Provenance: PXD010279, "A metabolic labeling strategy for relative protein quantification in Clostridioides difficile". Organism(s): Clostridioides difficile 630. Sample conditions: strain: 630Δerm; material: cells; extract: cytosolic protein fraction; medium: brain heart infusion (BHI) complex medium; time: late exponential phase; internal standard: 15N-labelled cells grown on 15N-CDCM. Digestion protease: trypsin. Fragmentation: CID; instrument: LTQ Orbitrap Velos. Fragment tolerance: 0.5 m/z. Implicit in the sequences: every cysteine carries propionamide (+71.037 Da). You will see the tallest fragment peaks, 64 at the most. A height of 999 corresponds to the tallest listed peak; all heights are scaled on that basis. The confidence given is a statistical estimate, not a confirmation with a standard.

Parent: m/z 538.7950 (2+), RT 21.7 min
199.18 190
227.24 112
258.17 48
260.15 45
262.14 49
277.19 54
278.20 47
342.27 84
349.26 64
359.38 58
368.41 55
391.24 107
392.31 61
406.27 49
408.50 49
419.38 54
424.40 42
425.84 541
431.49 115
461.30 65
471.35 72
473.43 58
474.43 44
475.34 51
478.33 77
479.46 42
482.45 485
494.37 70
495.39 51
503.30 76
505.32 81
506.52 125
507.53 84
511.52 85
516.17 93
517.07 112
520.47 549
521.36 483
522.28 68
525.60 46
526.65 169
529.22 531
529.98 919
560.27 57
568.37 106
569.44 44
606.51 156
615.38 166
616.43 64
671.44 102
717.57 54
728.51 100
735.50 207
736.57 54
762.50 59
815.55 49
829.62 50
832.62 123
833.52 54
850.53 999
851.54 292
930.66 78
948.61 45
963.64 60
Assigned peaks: y3 at 349.26 | y4 at 478.33 | y5 at 606.51 | y6 at 735.50 | y6^2+ at 368.41 | y7 at 850.53 | y7^2+ at 425.84 | y8 at 963.64 | y8^2+ at 482.45 | b2 at 227.24 | b3 at 342.27 | b4 at 471.35 | b6 at 728.51 | b7 at 829.62 | b8 at 930.66 | y4-17 at 461.30 | y6-18 at 717.57 | a2 at 199.18 | parent-18^2+ at 529.98 | y6 iso1 at 736.57 | y7 iso1 at 851.54
Hits:
  LLDEKETTK - 0.99
PTMs: none; Mass error: -0.6 ppm; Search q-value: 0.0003; From protein: Peptidase, M16 family (CD630_26610, Q182Z5); Location: 36-44; Order not fixed by the main ion series: none